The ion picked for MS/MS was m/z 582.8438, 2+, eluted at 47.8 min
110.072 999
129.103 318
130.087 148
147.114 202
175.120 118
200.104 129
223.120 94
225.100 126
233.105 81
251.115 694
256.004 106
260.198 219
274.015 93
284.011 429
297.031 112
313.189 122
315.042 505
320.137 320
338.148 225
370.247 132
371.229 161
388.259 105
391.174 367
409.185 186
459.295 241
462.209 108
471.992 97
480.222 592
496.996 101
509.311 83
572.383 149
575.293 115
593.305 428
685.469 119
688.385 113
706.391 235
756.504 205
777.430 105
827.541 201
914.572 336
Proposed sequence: (ac)-AHSAALLAQLK 0.99
Mods: acetylation on the N-terminus
Formula: C52H89N15O15
Precursor error: +5.8 ppm
Measured neutral mass: 1163.673 Da
Residues the ladder does not order: A1-H2
Fragment matches: 110.072 = immonium H, 129.103 = y1-H2O, 130.087 = y1-NH3, 147.114 = y1, 200.104 = internal AQ, 223.120 = a2, 225.100 = internal HS, 233.105 = b2-H2O, 251.115 = b2, 260.198 = y2, 313.189 = internal LAQ, 320.137 = b3-H2O, 338.148 = b3, 370.247 = y3-H2O, 371.229 = y3-NH3, 388.259 = y3, 391.174 = b4-H2O, 409.185 = b4, 459.295 = y4, 462.209 = b5-H2O, 480.222 = b5, 572.383 = y5, 575.293 = b6-H2O, 593.305 = b6, 685.469 = y6, 688.385 = b7-H2O, 706.391 = b7, 756.504 = y7, 777.430 = b8, 827.541 = y8, 914.572 = y9

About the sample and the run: Species of origin: Homo sapiens. Precursor fragmentation: HCD.